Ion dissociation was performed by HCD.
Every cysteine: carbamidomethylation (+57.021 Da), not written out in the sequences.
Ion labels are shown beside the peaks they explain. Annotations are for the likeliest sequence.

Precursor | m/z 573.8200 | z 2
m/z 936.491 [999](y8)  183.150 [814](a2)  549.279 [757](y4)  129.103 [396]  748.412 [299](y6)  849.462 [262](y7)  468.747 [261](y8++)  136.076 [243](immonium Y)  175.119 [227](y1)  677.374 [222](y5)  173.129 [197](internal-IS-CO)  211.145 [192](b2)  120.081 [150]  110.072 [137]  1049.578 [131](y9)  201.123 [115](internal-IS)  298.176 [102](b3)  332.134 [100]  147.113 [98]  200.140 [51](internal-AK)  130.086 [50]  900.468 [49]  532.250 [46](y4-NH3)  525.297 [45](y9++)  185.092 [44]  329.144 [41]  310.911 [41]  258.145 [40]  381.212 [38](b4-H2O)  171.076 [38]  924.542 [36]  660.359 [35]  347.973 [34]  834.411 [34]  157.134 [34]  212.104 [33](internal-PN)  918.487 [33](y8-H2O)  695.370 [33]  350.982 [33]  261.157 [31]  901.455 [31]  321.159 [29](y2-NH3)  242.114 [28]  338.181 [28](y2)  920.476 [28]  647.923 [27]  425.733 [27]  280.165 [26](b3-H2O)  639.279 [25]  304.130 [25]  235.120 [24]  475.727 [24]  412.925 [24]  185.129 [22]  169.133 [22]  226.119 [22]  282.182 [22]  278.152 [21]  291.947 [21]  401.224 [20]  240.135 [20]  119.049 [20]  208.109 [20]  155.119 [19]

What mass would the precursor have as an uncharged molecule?
Computed: 1145.625 Da. Method: (m/z − 1.00728) × 2.

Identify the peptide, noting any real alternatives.
PISTAKPNYR
Reliability: 99%

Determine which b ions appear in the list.
b2 and b3.

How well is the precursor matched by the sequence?
The m/z calculates to 573.8169, so the error is +5.4 ppm.

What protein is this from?
Pro-interleukin-16 (IL16, Q14005), residues 342 to 351.

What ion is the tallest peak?
m/z 936.491 is labelled y8, which refers to the last 8 residues (STAKPNYR), charge 1+.